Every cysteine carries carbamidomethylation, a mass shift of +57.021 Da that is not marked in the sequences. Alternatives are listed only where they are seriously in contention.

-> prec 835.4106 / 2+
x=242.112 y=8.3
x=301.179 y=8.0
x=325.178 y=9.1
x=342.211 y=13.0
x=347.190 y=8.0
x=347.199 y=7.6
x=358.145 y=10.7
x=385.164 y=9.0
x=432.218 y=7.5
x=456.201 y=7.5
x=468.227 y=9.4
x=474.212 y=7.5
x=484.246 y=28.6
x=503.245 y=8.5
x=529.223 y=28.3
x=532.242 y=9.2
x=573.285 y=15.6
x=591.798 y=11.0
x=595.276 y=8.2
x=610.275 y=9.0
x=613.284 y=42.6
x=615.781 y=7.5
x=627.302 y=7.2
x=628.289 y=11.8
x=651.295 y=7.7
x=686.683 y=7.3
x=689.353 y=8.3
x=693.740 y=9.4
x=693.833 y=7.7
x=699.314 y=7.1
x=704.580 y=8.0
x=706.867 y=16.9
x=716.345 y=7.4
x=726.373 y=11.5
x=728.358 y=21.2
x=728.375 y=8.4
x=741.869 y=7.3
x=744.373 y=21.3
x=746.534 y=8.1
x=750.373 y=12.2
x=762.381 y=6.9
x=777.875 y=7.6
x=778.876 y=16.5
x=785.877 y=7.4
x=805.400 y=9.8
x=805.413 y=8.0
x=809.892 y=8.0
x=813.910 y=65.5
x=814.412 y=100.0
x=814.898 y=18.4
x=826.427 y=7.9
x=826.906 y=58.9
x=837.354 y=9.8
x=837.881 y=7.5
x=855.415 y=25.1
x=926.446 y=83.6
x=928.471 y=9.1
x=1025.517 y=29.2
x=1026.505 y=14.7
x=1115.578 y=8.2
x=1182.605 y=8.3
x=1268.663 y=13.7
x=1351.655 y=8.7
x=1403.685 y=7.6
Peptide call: VDSTAK[Carbamyl]VAEIEHAEK
Chance of being right: 0.90
Modifications: carbamylation on K6 | Elemental formula: C70H116N20O27 | Observed mass: 1668.807 Da
Fragment assignments:
342.211,internal AK[Carbamyl]V
347.190,y3
385.164,b4-H2O
456.201,b5-H2O
474.212,b5
484.246,y4
595.276,y5-H2O
613.284,y5
627.302,b6-H2O
628.289,b6-NH3
726.373,y6
728.375,y13 2+
744.373,b7
762.381,b14 2+
785.877,y14 2+
826.427,parent-H2O 2+
826.906,parent-NH3 2+
855.415,y7
926.446,y8
1025.517,y9
1351.655,y12-NH3

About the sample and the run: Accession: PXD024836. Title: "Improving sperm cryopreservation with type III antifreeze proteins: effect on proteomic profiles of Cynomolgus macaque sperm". Sample details: organism: Macaca fascicularis; material: sperm. enzyme=trypsin. Instrument = timsTOF Pro.